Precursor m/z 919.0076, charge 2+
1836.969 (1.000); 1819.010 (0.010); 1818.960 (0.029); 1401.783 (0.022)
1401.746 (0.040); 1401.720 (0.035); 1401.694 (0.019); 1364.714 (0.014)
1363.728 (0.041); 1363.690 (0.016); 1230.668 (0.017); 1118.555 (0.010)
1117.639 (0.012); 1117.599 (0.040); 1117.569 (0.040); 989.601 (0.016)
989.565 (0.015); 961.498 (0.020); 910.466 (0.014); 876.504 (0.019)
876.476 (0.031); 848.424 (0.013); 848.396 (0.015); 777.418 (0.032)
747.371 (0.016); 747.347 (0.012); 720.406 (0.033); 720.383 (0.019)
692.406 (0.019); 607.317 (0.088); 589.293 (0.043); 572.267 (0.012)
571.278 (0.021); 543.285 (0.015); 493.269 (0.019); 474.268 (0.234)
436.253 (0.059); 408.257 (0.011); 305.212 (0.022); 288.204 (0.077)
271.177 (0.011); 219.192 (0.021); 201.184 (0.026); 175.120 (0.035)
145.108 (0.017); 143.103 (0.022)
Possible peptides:
- (itraq8)-MGNISPLTGTSGEIR (confidence 90%)
- (itraq8)-MGNIGVLTGTNGEIR via the M+1 peak (confidence 5%)
Mods: an iTRAQ 8-plex tag on the N-terminus
Molecular formula: C70[13C]7H133N22[15N]O26S
Theoretical neutral mass: 1835.9718 Da
Share of listed intensity explained: 33%
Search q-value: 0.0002
Neutral mass: 1836.001 Da
Order not fixed by the main ion series: S5-S11, G12-E13
Fragment annotation for the leading candidate:
1836.969 (1.000) (?); 1819.010 (0.010) (?); 1818.960 (0.029) (?); 1401.783 (0.022) (?)
1401.746 (0.040) (y14); 1401.720 (0.035) (?); 1401.694 (0.019) (?); 1364.714 (0.014) (?)
1363.728 (0.041) (b11); 1363.690 (0.016) (?); 1230.668 (0.017) (y12); 1118.555 (0.010) (?)
1117.639 (0.012) (?); 1117.599 (0.040) (y11); 1117.569 (0.040) (?); 989.601 (0.016) (?)
989.565 (0.015) (?); 961.498 (0.020) (?); 910.466 (0.014) (precursor-NH3++); 876.504 (0.019) (?)
876.476 (0.031) (?); 848.424 (0.013) (?); 848.396 (0.015) (?); 777.418 (0.032) (?)
747.371 (0.016) (?); 747.347 (0.012) (?); 720.406 (0.033) (b4); 720.383 (0.019) (?)
692.406 (0.019) (a4); 607.317 (0.088) (b3); 589.293 (0.043) (?); 572.267 (0.012) (?)
571.278 (0.021) (?); 543.285 (0.015) (y5-H2O); 493.269 (0.019) (b2); 474.268 (0.234) (y4)
436.253 (0.059) (b1); 408.257 (0.011) (a1); 305.212 (0.022) (tag ion); 288.204 (0.077) (y2)
271.177 (0.011) (y2-NH3); 219.192 (0.021) (?); 201.184 (0.026) (?); 175.120 (0.035) (y1)
145.108 (0.017) (?); 143.103 (0.022) (?)

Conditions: Sample source (organism): Arachis hypogaea. Sample conditions: run type: fraction series; material: shell; extract: high-pH reversed-phase peptide fraction; itraq channels: mixed treatment conditions. Cleaved with trypsin. The mass spectrometer was TripleTOF 5600.